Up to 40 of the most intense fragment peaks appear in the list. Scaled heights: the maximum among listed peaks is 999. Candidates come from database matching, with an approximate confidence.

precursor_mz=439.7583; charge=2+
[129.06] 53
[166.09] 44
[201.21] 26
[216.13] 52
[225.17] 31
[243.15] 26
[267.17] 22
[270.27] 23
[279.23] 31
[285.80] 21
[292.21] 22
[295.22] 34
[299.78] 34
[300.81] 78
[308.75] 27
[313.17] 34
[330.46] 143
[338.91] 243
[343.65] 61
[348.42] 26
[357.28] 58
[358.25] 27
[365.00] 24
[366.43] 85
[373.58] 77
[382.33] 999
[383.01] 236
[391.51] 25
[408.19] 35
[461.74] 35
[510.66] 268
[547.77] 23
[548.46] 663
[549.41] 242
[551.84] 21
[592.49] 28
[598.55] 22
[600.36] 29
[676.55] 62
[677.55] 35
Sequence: DSKIRIF
ID confidence: confident
Alternative assignments: none
Mods: none | Matched intensity: 59% | Bond coverage: 5 of 6 | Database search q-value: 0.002 | Neutral mass: 877.502 Da | Order taken from the database: I4-R5
Peaks accounted for: 166.09: y1 | 279.23: y2 | 313.17: b3-18 | 338.91: y5(2+) | 382.33: y6(2+) | 548.46: y4 | 549.41: y4 M+1 | 600.36: b5 | 676.55: y5 | 677.55: y5 M+1

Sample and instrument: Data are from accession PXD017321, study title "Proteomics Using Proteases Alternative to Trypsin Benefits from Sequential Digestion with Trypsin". The sample analysed here came from Schizosaccharomyces pombe OY26. Sample details: strain: oy26; material: whole cell lysate; extract: in-gel digest with AspN. The proteins had been digested by Asp-N. Run on LTQ Orbitrap Elite, fragmented with CID. Fragment m/z values are accurate only to about 0.5.